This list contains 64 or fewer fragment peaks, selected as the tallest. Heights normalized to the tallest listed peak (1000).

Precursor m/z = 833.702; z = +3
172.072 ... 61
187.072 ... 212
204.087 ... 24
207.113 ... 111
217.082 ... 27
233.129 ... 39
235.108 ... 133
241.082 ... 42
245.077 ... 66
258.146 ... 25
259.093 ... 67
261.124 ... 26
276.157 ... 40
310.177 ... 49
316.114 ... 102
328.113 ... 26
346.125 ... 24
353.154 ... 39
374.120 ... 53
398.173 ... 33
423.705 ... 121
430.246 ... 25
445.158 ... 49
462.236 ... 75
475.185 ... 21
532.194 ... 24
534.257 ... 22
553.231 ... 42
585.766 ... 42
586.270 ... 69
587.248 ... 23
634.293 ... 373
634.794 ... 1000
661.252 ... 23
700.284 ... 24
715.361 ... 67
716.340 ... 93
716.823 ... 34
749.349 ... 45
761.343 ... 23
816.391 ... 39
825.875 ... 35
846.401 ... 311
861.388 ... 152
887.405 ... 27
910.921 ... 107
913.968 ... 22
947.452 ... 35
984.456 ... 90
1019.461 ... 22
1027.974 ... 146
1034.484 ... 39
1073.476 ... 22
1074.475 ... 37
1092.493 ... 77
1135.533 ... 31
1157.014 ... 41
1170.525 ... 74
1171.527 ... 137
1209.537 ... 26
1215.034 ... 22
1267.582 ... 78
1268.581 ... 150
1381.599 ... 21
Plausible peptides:
1. ADEESFVAERDDTSTPGTEWEK - 99%
Modified residues: none; Bond coverage: 15 of 21; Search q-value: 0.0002; Species: Nematostella vectensis; Neutral mass: 2498.084 Da; Order taken from the database: A1-D2, R10-D12, G17-E19, E21-K22
Peaks accounted for: y2 +EK 276.157 | y3 +W 462.236 | y6 +GTE 749.349 | y7 +P 846.401 | y7++ 423.705 | y8 +T 947.452 | y9 +S 1034.484 | y10 +T 1135.533 | y13++ +RDD 761.343 | y14++ +E 825.875 | y15++ +A 861.388 | y16++ +V 910.921 | y17++ +F 984.456 | y18++ +S 1027.974 | y19++ +E 1092.493 | y20++ +E 1157.014 | b2 +AD 187.072 | b3 +E 316.114 | b4 +E 445.158 | b5 +S 532.194 | y2-H2O 258.146 | y18-NH3++ 1019.461 | b6-H2O 661.252 | int(EES-H2O) 328.113 | int(EES) 346.125 | int(DEE) 374.120
Probable second peptide in the scan: SFYPPGEGDGPMGPTR/2 at m/z 832.88, with b2 235.108 | b3 398.173 | y7 715.361 | y9 887.405 | y11 1073.476 | y12 1170.525 | y13 1267.582

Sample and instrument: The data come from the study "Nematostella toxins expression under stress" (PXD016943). Sample organism: Nematostella vectensis. Three female polyps per tube frozen in liquid nitrogen, lysed in 8 M urea/400 mM ammonium bicarbonate, centrifuged, BCA assay; 10 µg protein analysed by LC-MS/MS on Q Exactive Plus, label-free quantification, technical triplicates. The peptides result from digestion with trypsin. How were the ions fragmented? By HCD.